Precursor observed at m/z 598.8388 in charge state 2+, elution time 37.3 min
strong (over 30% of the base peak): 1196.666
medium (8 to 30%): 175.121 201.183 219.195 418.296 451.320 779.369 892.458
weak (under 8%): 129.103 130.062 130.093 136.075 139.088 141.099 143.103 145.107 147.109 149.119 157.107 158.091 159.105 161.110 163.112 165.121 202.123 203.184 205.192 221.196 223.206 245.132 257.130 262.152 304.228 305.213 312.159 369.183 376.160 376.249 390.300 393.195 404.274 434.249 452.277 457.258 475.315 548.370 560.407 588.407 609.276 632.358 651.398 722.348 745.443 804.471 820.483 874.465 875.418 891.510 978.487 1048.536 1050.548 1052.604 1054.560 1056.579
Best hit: (itraq8)-LGLSEMSR (prob. 0.90)
Modified residues: an iTRAQ 8-plex tag on the N-terminus | Molecular formula: C43[13C]7H89N14[15N]O16S | Explained intensity: 48% | Cleavages seen: 6 of 7 | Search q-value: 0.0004
Fragment annotation: y1-18 157.11, y1-17 158.09, y1 175.12, y2 262.15, intact tag 305.21, y3-17 376.16, a1 390.30, y3 393.20, b1 418.30, b2 475.32, a3 560.41, b3 588.41, y5 609.28, y6 722.35, y7 779.37, b5 804.47, p 1196.67

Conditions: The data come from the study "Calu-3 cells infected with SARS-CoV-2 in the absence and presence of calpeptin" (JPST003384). Sample origin: Homo sapiens. Recorded for this sample: strain: Calu-3; material: cells. The enzyme used for digestion was trypsin. Run on TripleTOF 5600.